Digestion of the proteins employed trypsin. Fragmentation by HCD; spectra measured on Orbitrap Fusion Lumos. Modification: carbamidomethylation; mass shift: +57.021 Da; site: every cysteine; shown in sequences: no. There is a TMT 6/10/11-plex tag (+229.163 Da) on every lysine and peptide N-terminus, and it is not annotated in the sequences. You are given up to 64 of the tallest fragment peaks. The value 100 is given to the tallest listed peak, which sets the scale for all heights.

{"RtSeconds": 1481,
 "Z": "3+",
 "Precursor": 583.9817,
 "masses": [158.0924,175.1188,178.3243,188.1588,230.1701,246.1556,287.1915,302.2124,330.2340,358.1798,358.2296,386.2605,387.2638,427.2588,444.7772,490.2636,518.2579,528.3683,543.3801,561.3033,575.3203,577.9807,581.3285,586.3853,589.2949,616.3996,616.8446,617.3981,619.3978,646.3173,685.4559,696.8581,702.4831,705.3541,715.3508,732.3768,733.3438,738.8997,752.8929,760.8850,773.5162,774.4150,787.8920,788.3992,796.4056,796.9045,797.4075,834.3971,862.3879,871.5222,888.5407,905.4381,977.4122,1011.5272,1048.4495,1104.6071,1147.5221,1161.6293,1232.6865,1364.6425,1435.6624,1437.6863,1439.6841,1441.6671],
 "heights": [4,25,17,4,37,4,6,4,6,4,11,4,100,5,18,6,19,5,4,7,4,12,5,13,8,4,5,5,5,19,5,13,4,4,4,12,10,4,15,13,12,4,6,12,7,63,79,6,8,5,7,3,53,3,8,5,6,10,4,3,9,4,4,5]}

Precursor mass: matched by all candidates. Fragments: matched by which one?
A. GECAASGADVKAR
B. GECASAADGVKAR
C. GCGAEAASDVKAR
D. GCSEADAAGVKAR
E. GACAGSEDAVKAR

E, peptide GACAGSEDAVKAR. How many b and y ions match? 13 for A, 10 for B, 10 for C, 10 for D and 27 for E.

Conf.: 99%
Peak annotations: [(158.0924, "y1-NH3"), (175.1188, "y1"), (230.1701, "whole tag"), (246.1556, "y2"), (287.1915, "b1"), (302.2124, "y3++"), (330.2340, "a2"), (358.2296, "b2"), (387.2638, "y5++"), (444.7772, "y6++"), (490.2636, "a3"), (518.2579, "b3"), (528.3683, "int. AVK"), (561.3033, "a4"), (577.9807, "precursor-H2O+++"), (581.3285, "y9++"), (586.3853, "y3-NH3"), (589.2949, "b4"), (616.8446, "y10++"), (646.3173, "b5"), (685.4559, "y4-NH3"), (696.8581, "y11++"), (702.4831, "y4"), (705.3541, "a6"), (715.3508, "b6-H2O"), (732.3768, "y12++"), (733.3438, "b6"), (752.8929, "b11++"), (773.5162, "y5"), (788.3992, "b12++"), (834.3971, "a7"), (862.3879, "b7"), (871.5222, "y6-NH3"), (888.5407, "y6"), (977.4122, "b8"), (1048.4495, "b9"), (1104.6071, "y8"), (1147.5221, "b10"), (1161.6293, "y9"), (1232.6865, "y10")]